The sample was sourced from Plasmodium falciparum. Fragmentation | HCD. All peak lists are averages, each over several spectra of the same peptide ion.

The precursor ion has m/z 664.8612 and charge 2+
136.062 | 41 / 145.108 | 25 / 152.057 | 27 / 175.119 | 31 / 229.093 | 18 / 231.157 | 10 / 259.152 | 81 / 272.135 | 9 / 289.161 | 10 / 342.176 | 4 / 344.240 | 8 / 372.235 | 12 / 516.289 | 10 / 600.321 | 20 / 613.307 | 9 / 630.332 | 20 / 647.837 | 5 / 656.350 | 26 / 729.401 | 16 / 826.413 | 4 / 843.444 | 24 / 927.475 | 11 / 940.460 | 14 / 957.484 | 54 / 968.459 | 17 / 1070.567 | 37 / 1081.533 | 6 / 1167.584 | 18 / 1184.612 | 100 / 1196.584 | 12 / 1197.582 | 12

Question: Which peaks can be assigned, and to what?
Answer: 145.108 [cleaved tag], 175.119 [y1], 229.093 [int NN], 231.157 [a1], 259.152 [b1], 272.135 [y2-NH3], 289.161 [y2], 342.176 [int INN], 344.240 [a2], 372.235 [b2], 516.289 [y4], 600.321 [b4], 613.307 [y5-NH3], 630.332 [y5], 656.350 [precursor-NH3 2+], 729.401 [y6], 826.413 [y7-NH3], 843.444 [y7], 927.475 [b7], 940.460 [y8-NH3], 957.484 [y8], 1070.567 [y9]

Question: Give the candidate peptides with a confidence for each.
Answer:
* (+144.10)-NINNVNNINR (99%)

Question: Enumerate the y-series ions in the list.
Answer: y1, y2, y4, y5, y6, y7, y8 and y9.